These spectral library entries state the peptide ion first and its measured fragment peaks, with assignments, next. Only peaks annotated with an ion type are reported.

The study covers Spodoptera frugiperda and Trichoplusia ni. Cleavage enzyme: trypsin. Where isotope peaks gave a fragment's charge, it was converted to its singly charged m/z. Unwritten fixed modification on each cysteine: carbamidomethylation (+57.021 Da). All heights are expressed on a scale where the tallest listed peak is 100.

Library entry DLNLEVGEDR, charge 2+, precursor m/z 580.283
175.119 16 y1
200.139 15 internal-LN-CO
201.124 92 a2
228.135 16 internal-LN
229.118 32 b2
243.136 2 internal-LE
273.119 3 y2-NH3
290.146 13 y2
325.152 4 b3-H2O
343.161 44 b3
357.178 5 internal-NLE
419.189 4 y3
428.249 2 a4
456.245 9 b4
459.183 2 y4-NH3
476.210 62 y4
558.255 2 y5-NH3
568.263 4 b5-NH3
575.279 82 y5
585.287 4 b5
686.309 15 y6-H2O
704.322 100 y6
817.404 57 y7
914.424 25 y8-NH3
931.450 74 y8
Probability: 99%

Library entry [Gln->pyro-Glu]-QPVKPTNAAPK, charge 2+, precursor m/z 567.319
129.103 29 y1-H2O
147.113 4 y1
181.097 2 a2
209.093 3 b2
226.156 7 y2-H2O
228.171 7 internal-VK
244.166 37 y2
315.203 2 y3
410.218 2 b8++
455.225 9 internal-PTNAA
583.320 7 y6-H2O
698.384 48 y7
748.406 3 b7
819.439 5 b8
826.477 8 y8
862.478 3 a9
873.445 12 b9-NH3
890.474 13 b9
1133.633 100 parent
Probability: 99%

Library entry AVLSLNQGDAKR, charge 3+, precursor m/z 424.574
143.118 87 a2
171.113 30 b2
173.129 34 internal-LS-CO
175.119 22 y1
183.112 3 internal-LS-H2O
201.124 23 internal-LS
228.135 4 internal-LN
243.110 4 internal-NQ
374.252 14 y3
442.734 4 y8-NH3++
486.256 11 y9-NH3++
489.277 4 y4
494.764 35 y9++
546.300 42 y5
657.335 8 y6-NH3
674.362 28 y6
771.377 15 y7-NH3
788.402 100 y7
901.490 30 y8
988.519 12 y9
1101.603 15 y10
Probability: 99%